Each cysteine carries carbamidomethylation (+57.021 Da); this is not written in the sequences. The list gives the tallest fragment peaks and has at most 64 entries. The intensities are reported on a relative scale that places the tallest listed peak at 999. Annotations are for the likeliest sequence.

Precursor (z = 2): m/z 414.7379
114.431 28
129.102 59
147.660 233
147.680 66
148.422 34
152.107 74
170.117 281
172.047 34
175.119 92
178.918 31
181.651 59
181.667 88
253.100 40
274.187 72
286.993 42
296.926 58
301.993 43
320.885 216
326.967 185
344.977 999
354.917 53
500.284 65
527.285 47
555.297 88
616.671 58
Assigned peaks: 175.12: y1; 274.19: y2; 500.28: y4; 555.30: b5
Likeliest peptide: ATRPEVR
Match confidence: 0.90
Could also be: n/a
Mods: none; Theoretical neutral mass: 827.4613 Da; Matched intensity: 10%; Cleavages seen: 3 of 6; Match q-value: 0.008; Protein match: Phosphoribosylformylglycinamidine cyclo-ligase (purM, I6Y4V6); Position in protein: 43-49; Measured neutral mass: 827.461 Da; Residues whose order the peaks leave open: A1-R3, P4-E5

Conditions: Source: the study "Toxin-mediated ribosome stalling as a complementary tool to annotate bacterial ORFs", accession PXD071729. The sample analysed here came from Mycobacterium tuberculosis H37Rv. The peptides result from digestion with trypsin. Spectra were acquired on Orbitrap Eclipse.